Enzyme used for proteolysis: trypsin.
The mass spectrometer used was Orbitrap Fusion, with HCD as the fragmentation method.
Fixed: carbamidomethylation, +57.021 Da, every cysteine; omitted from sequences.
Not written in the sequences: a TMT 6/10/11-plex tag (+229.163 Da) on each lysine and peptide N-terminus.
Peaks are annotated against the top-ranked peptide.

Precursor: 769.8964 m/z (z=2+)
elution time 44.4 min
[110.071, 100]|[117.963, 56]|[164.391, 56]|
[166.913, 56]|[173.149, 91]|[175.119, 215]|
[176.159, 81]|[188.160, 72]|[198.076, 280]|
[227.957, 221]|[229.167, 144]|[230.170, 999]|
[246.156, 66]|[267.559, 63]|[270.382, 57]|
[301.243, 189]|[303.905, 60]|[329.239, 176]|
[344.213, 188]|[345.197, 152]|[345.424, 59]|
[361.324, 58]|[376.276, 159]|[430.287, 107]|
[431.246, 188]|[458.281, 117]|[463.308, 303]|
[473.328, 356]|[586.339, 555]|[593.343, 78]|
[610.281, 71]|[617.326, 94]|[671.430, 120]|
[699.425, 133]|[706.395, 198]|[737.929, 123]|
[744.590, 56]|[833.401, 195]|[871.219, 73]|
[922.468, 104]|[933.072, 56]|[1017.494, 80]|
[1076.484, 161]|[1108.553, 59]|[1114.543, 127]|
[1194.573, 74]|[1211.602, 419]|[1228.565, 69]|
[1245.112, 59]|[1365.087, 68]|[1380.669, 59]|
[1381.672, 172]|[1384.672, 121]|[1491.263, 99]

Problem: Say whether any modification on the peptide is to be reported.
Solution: The answer is no.

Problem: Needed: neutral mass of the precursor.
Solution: Multiplying (m/z − 1.00728) by 2 gives a neutral mass of 1537.778 Da.

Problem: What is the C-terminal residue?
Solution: Lysine, symbol K.

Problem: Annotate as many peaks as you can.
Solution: y1 = 376.276 | y2 = 463.308 | y4 = 706.395 | y6 = 922.468 | y7 = 1108.553 | b1 = 344.213 | b2 = 431.246 | b3 = 617.326 | b5 = 833.401 | b7 = 1076.484 | cleaved tag = 230.170

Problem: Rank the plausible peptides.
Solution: NSWTDQDSK
Confidence in the match: 99%

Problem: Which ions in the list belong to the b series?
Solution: b1, b2, b3, b5 and b7.

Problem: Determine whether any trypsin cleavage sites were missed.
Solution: It has none.

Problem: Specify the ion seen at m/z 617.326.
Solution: m/z 617.326 represents b3, namely the first 3 residues (NSW), charge 1+.